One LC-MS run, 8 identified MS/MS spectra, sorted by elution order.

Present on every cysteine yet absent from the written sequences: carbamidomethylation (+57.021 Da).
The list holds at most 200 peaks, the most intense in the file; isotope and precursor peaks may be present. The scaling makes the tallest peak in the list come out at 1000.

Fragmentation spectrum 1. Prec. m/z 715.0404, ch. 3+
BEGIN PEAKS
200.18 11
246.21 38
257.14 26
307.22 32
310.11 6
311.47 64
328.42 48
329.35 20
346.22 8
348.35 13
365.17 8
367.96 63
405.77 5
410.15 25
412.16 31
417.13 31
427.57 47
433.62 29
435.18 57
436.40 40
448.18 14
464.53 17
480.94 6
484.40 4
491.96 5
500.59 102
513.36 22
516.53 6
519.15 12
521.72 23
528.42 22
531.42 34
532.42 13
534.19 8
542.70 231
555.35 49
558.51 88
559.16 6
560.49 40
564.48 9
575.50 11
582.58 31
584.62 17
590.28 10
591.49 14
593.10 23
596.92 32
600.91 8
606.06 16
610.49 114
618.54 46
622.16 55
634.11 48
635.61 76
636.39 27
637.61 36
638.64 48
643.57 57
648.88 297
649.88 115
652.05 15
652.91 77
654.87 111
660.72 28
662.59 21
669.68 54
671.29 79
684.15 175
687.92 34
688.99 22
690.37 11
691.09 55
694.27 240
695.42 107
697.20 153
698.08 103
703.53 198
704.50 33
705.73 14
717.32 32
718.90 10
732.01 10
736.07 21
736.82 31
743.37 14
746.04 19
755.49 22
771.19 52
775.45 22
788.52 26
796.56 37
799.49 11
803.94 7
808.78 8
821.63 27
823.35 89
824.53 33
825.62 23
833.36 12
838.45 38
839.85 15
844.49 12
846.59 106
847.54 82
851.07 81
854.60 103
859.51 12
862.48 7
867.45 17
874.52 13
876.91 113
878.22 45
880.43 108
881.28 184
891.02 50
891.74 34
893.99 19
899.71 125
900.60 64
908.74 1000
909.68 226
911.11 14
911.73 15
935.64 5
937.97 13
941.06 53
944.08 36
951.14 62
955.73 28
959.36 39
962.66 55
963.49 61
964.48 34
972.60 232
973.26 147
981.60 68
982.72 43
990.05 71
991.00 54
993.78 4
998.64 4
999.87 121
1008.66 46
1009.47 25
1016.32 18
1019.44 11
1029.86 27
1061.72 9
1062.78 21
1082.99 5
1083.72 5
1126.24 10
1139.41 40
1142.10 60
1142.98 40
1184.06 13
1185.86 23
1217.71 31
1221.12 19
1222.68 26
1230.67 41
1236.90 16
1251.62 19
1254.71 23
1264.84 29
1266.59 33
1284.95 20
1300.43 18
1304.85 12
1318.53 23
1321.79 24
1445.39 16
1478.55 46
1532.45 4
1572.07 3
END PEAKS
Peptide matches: {"AKKPM(+15.99)ATDTTTTGSTTTGTKK": 0.98}
Matched intensity: 24% | Order not shown by the fragments: A1-K2, P4-T11, S14-K21
What each peak is: 648.88 = y19+++; 823.35 = y8; 824.53 = y8 M+1; 851.07 = y17-H2O++; 880.43 = y9; 899.71 = y18-H2O++; 908.74 = y18++; 972.60 = y19++; 981.60 = y10; 982.72 = y10 M+1

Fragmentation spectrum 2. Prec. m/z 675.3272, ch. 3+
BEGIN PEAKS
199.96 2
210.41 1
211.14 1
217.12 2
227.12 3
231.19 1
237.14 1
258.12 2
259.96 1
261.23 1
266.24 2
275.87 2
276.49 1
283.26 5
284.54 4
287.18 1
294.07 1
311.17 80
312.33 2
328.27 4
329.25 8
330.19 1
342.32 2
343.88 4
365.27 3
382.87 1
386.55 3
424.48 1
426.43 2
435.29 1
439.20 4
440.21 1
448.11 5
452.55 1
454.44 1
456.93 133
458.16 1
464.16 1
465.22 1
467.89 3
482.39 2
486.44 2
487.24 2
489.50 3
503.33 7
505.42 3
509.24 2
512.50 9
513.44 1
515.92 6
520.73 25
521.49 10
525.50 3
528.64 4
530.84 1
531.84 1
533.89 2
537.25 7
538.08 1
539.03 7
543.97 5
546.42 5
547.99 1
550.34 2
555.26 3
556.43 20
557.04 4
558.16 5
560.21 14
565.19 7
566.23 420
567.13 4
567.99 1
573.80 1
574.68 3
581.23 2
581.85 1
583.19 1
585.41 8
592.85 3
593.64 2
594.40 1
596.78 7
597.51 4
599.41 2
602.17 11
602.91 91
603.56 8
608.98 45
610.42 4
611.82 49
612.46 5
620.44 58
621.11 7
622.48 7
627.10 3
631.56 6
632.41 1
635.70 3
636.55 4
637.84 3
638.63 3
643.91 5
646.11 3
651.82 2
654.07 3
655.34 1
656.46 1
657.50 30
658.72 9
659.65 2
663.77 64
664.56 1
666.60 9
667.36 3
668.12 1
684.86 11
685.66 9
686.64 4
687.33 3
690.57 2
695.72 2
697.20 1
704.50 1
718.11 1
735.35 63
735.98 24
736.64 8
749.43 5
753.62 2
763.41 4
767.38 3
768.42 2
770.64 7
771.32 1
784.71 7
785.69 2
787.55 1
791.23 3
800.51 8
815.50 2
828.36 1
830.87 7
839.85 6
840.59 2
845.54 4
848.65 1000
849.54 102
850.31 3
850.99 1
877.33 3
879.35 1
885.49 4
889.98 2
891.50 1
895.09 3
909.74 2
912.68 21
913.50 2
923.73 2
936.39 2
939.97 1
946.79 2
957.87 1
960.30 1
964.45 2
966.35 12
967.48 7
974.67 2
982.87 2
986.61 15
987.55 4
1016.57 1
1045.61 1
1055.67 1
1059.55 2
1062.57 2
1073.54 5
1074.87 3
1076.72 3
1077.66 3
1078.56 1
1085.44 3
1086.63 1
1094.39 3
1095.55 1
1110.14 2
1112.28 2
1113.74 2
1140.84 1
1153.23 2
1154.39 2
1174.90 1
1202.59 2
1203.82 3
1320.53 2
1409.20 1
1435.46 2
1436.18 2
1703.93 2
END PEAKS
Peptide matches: {"EAQPETEQAQPEAKPEGGK": 0.90}
Matched intensity: 69% | Order not shown by the fragments: E1-A2, P4-E5, T6-E7, P11-K19
What each peak is: 311.17 = b3-H2O; 456.93 = y9++; 520.73 = y10++; 556.43 = y11++; 566.23 = y16+++; 602.91 = y17-H2O+++; 608.98 = y17+++; 620.44 = y12++; 735.35 = y14++; 848.65 = y16++

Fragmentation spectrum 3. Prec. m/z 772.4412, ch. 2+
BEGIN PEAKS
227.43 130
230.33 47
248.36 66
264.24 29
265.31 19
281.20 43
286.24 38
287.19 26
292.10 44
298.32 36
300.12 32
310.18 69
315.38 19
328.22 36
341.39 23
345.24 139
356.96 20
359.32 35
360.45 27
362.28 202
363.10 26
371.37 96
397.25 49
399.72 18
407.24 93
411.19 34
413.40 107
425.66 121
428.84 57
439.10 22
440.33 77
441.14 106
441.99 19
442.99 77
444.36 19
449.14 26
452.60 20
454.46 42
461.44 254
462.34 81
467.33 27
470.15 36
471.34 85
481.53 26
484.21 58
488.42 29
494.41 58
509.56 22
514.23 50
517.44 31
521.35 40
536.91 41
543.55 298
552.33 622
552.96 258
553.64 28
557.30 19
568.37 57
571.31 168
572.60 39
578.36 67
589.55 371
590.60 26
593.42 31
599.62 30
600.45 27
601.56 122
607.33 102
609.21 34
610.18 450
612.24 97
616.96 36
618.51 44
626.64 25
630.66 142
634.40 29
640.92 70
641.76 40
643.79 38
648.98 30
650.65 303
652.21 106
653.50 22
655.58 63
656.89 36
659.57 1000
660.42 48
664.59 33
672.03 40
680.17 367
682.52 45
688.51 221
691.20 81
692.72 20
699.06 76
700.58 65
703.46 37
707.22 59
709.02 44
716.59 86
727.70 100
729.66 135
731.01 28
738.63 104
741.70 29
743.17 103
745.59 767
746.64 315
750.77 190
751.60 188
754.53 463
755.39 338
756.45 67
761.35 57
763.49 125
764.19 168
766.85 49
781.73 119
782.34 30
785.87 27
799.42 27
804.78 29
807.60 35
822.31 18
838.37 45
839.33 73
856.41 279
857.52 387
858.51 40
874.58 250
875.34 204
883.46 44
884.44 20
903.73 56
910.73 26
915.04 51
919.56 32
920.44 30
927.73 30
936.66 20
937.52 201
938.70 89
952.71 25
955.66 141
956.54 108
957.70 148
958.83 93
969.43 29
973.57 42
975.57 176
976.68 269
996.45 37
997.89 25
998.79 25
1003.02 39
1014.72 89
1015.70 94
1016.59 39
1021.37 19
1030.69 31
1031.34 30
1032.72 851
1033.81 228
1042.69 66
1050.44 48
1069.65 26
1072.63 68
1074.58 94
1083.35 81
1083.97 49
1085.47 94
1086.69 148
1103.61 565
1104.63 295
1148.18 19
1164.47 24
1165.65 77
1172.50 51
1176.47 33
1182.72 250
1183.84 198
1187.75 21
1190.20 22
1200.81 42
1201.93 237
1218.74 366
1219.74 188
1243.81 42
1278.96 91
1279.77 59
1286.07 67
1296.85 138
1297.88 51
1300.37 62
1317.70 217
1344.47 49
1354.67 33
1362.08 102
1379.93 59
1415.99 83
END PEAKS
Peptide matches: {"LLVDAGTEGVKVNTK": 0.99}
Matched intensity: 50% | Taxon: Rhizobium leguminosarum | Order not shown by the fragments: T14-K15
What each peak is: 227.43 = b2; 248.36 = y2; 298.32 = a3; 345.24 = y3-NH3; 362.28 = y3; 363.10 = y3 M+1; 413.40 = a4; 441.14 = b4; 441.99 = b4 M+1; 461.44 = y4; 462.34 = y4 M+1; 494.41 = b5-H2O; 552.33 = y11++; 589.55 = y5; 590.60 = y5 M+1; 610.18 = y12++; 659.57 = y13++; 688.51 = y6; 745.59 = y7; 746.64 = y7 M+1; 763.49 = precursor-H2O++; 799.42 = b8; 856.41 = b9; 874.58 = y8; 937.52 = b10-H2O; 938.70 = b10-H2O M+1; 955.66 = b10; 956.54 = b10 M+1; 957.70 = y9-H2O; 958.83 = y9-H2O M+1; 975.57 = y9; 1014.72 = y10-H2O; 1015.70 = y10-NH3; 1016.59 = y10-NH3 M+1; 1032.72 = y10; 1033.81 = y10 M+1; 1086.69 = y11-NH3; 1103.61 = y11; 1104.63 = y11 M+1; 1182.72 = b12; 1183.84 = b12 M+1; 1218.74 = y12; 1219.74 = y12 M+1; 1296.85 = b13; 1297.88 = b13 M+1; 1317.70 = y13; 1379.93 = b14-H2O

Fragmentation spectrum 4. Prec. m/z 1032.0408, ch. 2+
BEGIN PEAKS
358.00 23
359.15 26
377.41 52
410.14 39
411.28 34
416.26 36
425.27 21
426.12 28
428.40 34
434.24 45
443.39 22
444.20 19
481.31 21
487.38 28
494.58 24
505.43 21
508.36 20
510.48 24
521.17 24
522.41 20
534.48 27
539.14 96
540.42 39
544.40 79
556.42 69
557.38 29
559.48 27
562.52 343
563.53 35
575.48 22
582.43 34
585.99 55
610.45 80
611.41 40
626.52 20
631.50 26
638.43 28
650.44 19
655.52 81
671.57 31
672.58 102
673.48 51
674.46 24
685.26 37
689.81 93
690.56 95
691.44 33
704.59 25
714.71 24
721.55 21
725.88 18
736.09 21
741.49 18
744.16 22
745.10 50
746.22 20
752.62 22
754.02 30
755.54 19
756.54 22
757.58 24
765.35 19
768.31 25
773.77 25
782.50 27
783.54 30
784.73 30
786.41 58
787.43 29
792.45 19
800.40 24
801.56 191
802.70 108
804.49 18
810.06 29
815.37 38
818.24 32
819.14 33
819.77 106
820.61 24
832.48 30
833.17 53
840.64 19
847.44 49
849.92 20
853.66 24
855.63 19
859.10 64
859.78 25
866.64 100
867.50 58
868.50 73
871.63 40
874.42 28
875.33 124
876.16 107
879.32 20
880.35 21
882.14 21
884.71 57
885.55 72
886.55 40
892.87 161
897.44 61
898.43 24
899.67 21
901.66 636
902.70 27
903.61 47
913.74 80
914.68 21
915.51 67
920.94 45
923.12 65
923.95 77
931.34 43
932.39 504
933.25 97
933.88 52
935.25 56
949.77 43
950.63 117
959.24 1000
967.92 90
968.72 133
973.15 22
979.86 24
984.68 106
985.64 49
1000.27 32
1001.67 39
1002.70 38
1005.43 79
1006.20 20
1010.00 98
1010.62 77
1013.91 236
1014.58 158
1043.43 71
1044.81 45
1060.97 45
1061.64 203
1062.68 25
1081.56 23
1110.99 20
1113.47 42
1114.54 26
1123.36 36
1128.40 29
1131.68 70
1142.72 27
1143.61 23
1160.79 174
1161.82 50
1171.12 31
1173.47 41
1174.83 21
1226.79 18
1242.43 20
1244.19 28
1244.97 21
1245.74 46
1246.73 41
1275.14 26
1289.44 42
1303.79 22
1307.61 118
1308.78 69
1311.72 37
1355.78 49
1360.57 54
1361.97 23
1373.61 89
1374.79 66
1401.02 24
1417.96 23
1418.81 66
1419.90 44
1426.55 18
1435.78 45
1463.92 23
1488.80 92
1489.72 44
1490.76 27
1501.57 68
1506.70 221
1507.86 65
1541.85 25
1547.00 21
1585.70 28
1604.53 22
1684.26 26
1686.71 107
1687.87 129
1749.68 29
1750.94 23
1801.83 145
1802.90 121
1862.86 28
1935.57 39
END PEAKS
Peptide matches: {"TVLGGEAQFVELEKGKDDK": 0.99}
Matched intensity: 40% | Taxon: Rhizobium leguminosarum | Order not shown by the fragments: T1-V2, L3-E6, A7-Q8, L12-E13, G15-K16
What each peak is: 410.14 = b5-H2O; 539.14 = b6-H2O; 562.52 = y5; 563.53 = y5 M+1; 690.56 = y6; 691.44 = y6 M+1; 866.64 = y16-H2O++; 875.33 = y16++ or a9; 901.66 = b17++; 932.39 = y8; 933.25 = y8 M+1; 959.24 = b18++; 1043.43 = y9-H2O; 1061.64 = y9; 1062.68 = y9 M+1; 1113.47 = b11-H2O; 1160.79 = y10; 1161.82 = y10 M+1; 1307.61 = y11; 1308.78 = y11 M+1; 1373.61 = b13; 1374.79 = b13 M+1; 1488.80 = y13-H2O; 1506.70 = y13; 1507.86 = y13 M+1; 1686.71 = b16; 1687.87 = b16 M+1; 1801.83 = b17; 1802.90 = b17 M+1; 1862.86 = y17

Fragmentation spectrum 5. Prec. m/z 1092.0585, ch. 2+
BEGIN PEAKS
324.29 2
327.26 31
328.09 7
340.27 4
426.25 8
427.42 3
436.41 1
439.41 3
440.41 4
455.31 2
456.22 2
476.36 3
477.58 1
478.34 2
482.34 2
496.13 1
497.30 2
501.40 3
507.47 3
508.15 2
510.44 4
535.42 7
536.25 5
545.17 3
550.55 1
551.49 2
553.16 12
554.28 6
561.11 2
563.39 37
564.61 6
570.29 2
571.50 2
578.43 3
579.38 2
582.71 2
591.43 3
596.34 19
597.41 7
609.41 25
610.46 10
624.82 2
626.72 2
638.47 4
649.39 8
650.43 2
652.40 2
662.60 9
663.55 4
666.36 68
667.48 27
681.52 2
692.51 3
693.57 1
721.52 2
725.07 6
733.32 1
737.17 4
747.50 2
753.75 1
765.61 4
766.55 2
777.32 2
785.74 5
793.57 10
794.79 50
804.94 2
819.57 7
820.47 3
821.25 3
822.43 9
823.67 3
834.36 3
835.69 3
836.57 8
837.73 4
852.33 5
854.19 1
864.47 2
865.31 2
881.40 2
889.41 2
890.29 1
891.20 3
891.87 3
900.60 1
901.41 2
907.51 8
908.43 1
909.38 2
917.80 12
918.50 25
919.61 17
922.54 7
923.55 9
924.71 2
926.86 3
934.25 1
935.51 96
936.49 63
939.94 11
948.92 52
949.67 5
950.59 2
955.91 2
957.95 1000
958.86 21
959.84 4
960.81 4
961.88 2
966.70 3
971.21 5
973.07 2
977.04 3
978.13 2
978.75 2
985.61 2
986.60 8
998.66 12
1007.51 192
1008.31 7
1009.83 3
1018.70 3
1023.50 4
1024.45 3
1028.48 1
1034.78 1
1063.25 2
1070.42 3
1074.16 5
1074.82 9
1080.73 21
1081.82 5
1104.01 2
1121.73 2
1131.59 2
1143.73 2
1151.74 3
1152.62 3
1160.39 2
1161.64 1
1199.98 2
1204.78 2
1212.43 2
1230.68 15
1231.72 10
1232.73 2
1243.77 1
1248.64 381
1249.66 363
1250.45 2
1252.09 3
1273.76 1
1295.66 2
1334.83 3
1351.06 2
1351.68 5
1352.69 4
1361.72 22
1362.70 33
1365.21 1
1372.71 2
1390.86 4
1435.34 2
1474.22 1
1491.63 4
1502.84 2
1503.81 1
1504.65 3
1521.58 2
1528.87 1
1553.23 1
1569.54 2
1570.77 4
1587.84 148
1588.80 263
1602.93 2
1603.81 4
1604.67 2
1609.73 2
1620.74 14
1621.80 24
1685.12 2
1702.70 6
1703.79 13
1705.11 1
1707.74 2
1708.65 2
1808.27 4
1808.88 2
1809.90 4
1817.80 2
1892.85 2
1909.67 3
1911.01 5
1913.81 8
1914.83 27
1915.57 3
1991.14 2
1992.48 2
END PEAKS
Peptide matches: {"AVVPNDPEIPAGTEMVSTTVR": 0.90}
Matched intensity: 62% | Taxon: Rhizobium leguminosarum | Order not shown by the fragments: A1-V3, P4-D6, P7-E8, P10-A11, G12-V16, S17-R21
What each peak is: 563.39 = y5; 794.79 = y15++; 918.50 = b9-NH3; 919.61 = b9-NH3 M+1; 935.51 = b9; 936.49 = b9 M+1; 957.95 = y18++; 1080.73 = y10; 1081.82 = y10 M+1; 1248.64 = y12; 1249.66 = y12 M+1; 1361.72 = y13; 1362.70 = a14; 1587.84 = y15

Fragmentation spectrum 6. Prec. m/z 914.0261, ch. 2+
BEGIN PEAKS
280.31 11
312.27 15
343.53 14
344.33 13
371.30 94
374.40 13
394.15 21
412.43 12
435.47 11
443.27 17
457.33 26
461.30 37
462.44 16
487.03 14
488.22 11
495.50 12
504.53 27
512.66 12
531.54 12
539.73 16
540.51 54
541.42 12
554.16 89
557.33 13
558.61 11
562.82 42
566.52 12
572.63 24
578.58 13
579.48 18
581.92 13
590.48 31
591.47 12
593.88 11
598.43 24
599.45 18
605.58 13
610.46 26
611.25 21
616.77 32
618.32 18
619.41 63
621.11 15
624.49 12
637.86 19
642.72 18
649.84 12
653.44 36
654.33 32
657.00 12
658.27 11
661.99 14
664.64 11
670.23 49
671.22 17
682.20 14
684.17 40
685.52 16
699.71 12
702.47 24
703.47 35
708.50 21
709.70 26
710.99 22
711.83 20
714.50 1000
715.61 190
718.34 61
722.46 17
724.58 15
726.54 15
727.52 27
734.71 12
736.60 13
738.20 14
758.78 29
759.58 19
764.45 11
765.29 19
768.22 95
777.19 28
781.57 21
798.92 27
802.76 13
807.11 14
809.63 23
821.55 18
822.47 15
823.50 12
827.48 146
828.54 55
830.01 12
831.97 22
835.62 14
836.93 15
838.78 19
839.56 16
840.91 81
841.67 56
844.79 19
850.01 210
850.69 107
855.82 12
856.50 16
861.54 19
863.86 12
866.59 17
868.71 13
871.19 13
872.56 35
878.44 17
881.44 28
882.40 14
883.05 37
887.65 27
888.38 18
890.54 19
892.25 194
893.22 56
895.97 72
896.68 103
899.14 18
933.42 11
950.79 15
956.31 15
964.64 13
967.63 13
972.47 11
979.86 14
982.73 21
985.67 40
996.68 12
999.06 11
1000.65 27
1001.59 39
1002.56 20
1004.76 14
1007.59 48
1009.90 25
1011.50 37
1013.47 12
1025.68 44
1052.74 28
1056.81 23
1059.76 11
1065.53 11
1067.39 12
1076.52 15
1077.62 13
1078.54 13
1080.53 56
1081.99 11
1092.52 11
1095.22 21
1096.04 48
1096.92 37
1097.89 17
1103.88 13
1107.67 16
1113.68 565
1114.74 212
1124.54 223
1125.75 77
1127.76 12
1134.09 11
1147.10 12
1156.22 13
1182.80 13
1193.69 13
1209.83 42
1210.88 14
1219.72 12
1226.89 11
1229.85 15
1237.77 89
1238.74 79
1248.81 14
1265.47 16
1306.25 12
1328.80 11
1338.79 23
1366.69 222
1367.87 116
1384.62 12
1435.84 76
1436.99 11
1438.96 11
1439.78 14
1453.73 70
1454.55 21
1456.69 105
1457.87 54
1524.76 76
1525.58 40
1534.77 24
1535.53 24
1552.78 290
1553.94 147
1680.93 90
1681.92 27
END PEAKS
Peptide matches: {"TIRPMDLPTVIESVKK": 0.99}
Matched intensity: 51% | Order not shown by the fragments: T1-R3, P4-D6, P8-T9
What each peak is: 371.30 = b3; 461.30 = y4; 590.48 = y5; 591.47 = y5 M+1; 703.47 = y6; 714.50 = b6; 715.61 = b6 M+1; 827.48 = b7; 828.54 = b7 M+1; 840.91 = b15++; 982.73 = y9-H2O; 1000.65 = y9; 1007.59 = b9-H2O; 1025.68 = b9; 1113.68 = y10; 1114.74 = y10 M+1; 1124.54 = b10; 1237.77 = b11; 1238.74 = b11 M+1; 1338.79 = a12; 1366.69 = b12; 1367.87 = b12 M+1; 1435.84 = b13-H2O; 1436.99 = b13-H2O M+1; 1453.73 = b13; 1454.55 = b13 M+1; 1456.69 = y13; 1457.87 = y13 M+1; 1534.77 = b14-H2O; 1552.78 = b14; 1553.94 = b14 M+1; 1680.93 = b15; 1681.92 = b15 M+1

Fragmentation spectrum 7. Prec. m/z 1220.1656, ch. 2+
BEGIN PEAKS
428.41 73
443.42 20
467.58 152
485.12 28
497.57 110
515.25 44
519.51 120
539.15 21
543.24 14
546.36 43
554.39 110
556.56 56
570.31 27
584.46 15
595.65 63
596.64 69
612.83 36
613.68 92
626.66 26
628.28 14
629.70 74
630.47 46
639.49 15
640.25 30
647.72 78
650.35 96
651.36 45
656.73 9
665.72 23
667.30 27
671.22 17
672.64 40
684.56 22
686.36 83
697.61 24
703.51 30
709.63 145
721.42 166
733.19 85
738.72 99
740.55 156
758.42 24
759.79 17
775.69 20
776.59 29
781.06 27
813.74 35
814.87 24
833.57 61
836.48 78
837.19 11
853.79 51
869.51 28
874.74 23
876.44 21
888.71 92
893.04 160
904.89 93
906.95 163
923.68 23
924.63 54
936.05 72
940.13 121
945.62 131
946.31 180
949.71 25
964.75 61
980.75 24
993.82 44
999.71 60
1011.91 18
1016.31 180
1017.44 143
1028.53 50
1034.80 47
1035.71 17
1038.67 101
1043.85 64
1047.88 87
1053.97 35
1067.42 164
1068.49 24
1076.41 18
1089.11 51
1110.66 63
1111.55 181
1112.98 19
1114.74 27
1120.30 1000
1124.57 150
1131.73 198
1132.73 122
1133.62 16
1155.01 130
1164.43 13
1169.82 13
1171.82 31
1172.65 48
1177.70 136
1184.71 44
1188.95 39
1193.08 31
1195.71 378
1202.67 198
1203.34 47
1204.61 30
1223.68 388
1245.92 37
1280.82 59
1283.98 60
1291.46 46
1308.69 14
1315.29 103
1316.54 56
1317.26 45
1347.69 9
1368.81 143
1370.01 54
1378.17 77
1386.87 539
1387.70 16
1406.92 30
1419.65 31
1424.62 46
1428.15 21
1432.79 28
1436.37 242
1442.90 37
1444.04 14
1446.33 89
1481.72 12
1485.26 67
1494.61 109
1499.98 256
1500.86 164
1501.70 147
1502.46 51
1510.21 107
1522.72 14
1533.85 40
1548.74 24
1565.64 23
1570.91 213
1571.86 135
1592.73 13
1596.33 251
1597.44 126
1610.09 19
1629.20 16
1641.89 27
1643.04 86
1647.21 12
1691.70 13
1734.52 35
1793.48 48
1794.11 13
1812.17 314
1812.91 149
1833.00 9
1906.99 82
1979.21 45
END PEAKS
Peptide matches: {"ISPSGADGLAALALADAAVQSVKEGK": 0.99}
Matched intensity: 32% | Order not shown by the fragments: I1-S2, P3-D7, G8-L9, D16-A17, V19-V22, K23-K26
What each peak is: 667.30 = b8-H2O; 758.42 = y7-NH3; 869.51 = b10; 874.74 = y8; 906.95 = y19++; 945.62 = y9; 1120.30 = y24++; 1124.57 = b13; 1131.73 = y11; 1132.73 = y11 M+1; 1184.71 = y12-H2O; 1202.67 = y12; 1280.82 = a15; 1368.81 = y14-H2O; 1386.87 = y14; 1387.70 = y14 M+1; 1494.61 = b17; 1499.98 = y15; 1500.86 = y15 M+1; 1570.91 = y16; 1571.86 = y16 M+1; 1641.89 = y17; 1812.17 = y19; 1979.21 = b22

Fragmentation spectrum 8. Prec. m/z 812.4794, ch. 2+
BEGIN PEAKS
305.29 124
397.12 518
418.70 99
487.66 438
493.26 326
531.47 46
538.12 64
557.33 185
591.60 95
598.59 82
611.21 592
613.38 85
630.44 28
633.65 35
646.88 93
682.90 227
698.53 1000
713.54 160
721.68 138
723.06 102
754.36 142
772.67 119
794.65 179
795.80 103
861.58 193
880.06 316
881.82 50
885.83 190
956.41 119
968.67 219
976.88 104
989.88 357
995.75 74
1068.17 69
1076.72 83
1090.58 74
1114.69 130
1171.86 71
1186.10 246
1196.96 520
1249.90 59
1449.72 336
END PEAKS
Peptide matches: {"NNPLATGAIAAVLLGTK": 0.99}
Matched intensity: 37% | Order not shown by the fragments: P3-L4, G7-A8, G15-K17
What each peak is: 305.29 = y3; 493.26 = b5-NH3; 531.47 = y5; 611.21 = b6; 613.38 = y6-NH3; 630.44 = y6; 698.53 = y15++; 772.67 = y8; 885.83 = y9; 995.75 = y11-H2O; 1076.72 = b12-NH3; 1114.69 = y12; 1186.10 = y13

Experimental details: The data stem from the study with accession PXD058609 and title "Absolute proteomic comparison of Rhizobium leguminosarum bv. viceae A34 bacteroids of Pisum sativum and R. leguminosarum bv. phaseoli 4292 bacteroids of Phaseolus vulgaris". Bacteroids purified from nodules, proteins acetone-precipitated, reduced, alkylated, digested with trypsin/Lys-C, spiked with Hi3 Phos B standard; nanoACQUITY UPLC 100 min gradient, LTQ-Orbitrap. The sample: material: root nodule bacteroids. Peptides were produced with trypsin as the protease. Run on LTQ Orbitrap, fragmented with CID. MS2 resolution: low (0.5 m/z tolerance).